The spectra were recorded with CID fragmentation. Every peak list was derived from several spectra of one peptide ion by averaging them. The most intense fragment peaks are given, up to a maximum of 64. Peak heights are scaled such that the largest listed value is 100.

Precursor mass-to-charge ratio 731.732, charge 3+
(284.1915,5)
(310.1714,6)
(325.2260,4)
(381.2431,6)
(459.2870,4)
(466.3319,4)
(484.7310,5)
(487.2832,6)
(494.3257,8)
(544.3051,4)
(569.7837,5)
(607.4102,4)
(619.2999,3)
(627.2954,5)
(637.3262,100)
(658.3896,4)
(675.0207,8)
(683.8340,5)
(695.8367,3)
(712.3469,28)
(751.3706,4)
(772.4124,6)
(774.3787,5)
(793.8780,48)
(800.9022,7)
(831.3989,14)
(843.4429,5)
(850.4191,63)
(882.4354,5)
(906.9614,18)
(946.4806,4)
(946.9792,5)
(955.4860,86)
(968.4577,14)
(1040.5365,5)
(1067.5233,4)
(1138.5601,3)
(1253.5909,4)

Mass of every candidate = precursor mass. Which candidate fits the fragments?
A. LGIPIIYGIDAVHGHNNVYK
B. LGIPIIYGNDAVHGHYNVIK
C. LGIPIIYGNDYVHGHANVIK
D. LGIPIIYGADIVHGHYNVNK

Final answer: A, LGIPIIYGIDAVHGHNNVYK. How many b and y ions does each candidate match? 22 for A, 11 for B, 11 for C and 17 for D.

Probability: 0.99
Fragment matches:
ion	m/z
y5	637.3262
y17(2+)	955.4860
y15(2+)	850.4191
y14(2+)	793.8780
y13(2+)	712.3469
y16(2+)	906.9614
y7	831.3989
y8	968.4577
b5	494.3257
y18(3+)	675.0207
int PIIY	487.2832
y2	310.1714
b4	381.2431
y17-17(2+)	946.9792
y8(2+)	484.7310
y19(2+)	1040.5365
b3	284.1915
y6	774.3787
y11(2+)	627.2954
y10(2+)	569.7837
y12(2+)	683.8340
b6	607.4102
y11	1253.5909
y17-18(2+)	946.4806
int PIIYG	544.3051
a5	466.3319
y9	1067.5233
y10	1138.5601